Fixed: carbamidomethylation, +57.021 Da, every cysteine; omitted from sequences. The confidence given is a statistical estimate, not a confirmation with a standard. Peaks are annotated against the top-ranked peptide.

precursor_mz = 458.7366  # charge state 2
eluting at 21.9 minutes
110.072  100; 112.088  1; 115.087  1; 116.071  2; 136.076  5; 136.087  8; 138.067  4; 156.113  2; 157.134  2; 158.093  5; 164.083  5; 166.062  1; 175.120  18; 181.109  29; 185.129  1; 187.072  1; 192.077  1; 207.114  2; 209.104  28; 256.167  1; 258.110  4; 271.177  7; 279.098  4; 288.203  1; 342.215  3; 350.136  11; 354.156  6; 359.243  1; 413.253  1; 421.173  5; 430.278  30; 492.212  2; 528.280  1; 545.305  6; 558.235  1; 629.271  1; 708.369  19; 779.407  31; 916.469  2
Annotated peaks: no ion series assigned
Leading candidate: none found
Measured neutral mass: 915.459 Da

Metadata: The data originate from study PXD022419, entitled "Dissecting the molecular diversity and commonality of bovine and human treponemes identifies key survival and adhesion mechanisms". Recorded for this sample: organism: Treponema sp. T19; material: cell pellet. Digest: trypsin. Spectra were acquired on Q Exactive.